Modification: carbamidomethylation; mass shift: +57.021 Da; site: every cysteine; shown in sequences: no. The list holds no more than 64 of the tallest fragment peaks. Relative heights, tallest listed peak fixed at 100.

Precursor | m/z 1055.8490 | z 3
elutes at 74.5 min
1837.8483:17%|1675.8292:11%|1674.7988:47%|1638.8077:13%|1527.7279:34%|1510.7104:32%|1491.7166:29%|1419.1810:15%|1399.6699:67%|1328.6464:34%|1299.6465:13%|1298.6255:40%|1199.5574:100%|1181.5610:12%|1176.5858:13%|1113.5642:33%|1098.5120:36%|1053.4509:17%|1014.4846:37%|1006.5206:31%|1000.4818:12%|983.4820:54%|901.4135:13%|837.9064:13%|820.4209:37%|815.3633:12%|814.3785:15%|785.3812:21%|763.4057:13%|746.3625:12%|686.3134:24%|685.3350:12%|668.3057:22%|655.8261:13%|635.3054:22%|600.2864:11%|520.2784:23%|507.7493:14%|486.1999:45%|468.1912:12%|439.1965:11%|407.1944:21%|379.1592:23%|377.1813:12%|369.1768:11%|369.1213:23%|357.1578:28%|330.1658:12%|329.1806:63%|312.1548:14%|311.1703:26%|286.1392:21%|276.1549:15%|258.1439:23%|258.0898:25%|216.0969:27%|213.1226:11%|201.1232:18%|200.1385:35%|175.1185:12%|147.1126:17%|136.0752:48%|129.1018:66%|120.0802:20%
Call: AKEPCVESLVSQYFQTVTDYGKDLMEK
Posterior probability: 0.99
Close rivals: none
Elemental formula: C139H217N33O47S2 | Theoretical neutral mass: 3164.5046 Da | Precursor mass error: +6.5 ppm | Matched intensity: 87% | Bond coverage: 22 of 26 | Source protein: Apolipoprotein A-II (APOA2, P02652) | Location: 25-51 | Order taken from the database: A1-K2, P4-V6, S11-Q12
Annotation: 120.0802 F immonium, 129.1018 y1-H2O, 136.0752 Y immonium, 147.1126 y1, 200.1385 b2, 201.1232 int(SL), 216.0969 int(SQ), 258.0898 int(PC), 258.1439 y2-H2O, 276.1549 y2, 311.1703 b3-H2O, 312.1548 b3-NH3, 329.1806 b3, 330.1658 int(ESL), 357.1578 int(PCV), 377.1813 int(FQT), 379.1592 int(SQY), 407.1944 y3, 439.1965 int(QYF), 486.1999 int(EPCV), 507.7493 b9++, 520.2784 y4, 600.2864 y10++, 635.3054 y5, 655.8261 b12-H2O++, 668.3057 b6-NH3, 685.3350 b6, 686.3134 int(PCVESL), 746.3625 b13++, 763.4057 y6, 814.3785 b7, 820.4209 y7, 837.9064 y14++, 901.4135 b8, 983.4820 y8, 1014.4846 b9, 1098.5120 y9, 1113.5642 b10, 1176.5858 y20++, 1181.5610 y10-H2O, 1199.5574 y10, 1298.6255 y11, 1328.6464 b12, 1399.6699 y12, 1419.1810 y24++, 1491.7166 b13, 1510.7104 y13-NH3, 1527.7279 y13, 1638.8077 b14, 1674.7988 y14, 1837.8483 y15

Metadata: This one is from Homo sapiens. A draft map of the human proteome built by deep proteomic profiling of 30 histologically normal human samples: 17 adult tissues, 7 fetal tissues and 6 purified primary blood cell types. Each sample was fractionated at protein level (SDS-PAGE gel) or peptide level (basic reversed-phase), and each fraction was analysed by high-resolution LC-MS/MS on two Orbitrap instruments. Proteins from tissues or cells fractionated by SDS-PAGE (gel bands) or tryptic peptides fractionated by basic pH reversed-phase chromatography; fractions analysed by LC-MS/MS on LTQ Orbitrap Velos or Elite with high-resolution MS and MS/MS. Acquired with HCD fragmentation.